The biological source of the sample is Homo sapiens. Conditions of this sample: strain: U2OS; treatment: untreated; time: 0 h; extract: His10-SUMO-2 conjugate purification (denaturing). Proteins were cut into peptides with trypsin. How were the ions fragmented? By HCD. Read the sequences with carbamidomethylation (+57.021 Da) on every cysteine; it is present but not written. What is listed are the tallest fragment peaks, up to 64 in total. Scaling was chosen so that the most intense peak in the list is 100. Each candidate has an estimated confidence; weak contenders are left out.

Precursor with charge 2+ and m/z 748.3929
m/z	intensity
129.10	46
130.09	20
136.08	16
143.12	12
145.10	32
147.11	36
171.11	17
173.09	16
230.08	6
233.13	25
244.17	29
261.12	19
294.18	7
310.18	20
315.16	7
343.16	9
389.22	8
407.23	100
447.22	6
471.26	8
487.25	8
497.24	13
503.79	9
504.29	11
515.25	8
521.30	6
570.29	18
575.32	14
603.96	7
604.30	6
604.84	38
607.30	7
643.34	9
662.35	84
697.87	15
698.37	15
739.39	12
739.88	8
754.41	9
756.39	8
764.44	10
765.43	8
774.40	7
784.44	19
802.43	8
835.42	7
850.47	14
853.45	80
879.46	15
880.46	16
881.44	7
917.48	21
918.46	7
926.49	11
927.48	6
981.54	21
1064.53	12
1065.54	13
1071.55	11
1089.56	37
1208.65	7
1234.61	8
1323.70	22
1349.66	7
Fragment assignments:
y1-H2O+: 129.10
y1-NH3+: 130.09
imm Y: 136.08
internal GL-CO: 143.12
a2+: 145.10
y1+: 147.11
internal GL: 171.11
b2+: 173.09
internal N[Deamidated]GG: 230.08
internal YP-CO: 233.13
internal YP: 261.12
y2+: 310.18
internal N[Deamidated]GGL: 343.16
y3-H2O+: 389.22
y3+: 407.23
internal PSVY: 447.22
a6+: 487.25
b6-H2O+: 497.24
b6+: 515.25
y4+: 570.29
y11++: 604.84
b7+: 643.34
y12++: 662.35
y13++: 697.87
y13++ iso1: 698.37
p-H2O++: 739.39
p-NH3++: 739.88
y6+: 756.39
y7+: 853.45
b10+: 926.49
y8+: 981.54
b11-H2O+: 1071.55
b11+: 1089.56
y12+: 1323.70
Peptide: TAN[Deamidated]GGLKPSVYPYK
Confidence: 99%
Other contenders: none found
Modified residues: deamidation on N3; Formula: C69H106N16O21; Calculated monoisotopic mass: 1494.7718 Da; Precursor mass error: -0.4 ppm; Backbone bonds with an ion: 10 of 13; Neutral mass: 1494.771 Da; Order taken from the database: G4-L6, S9-V10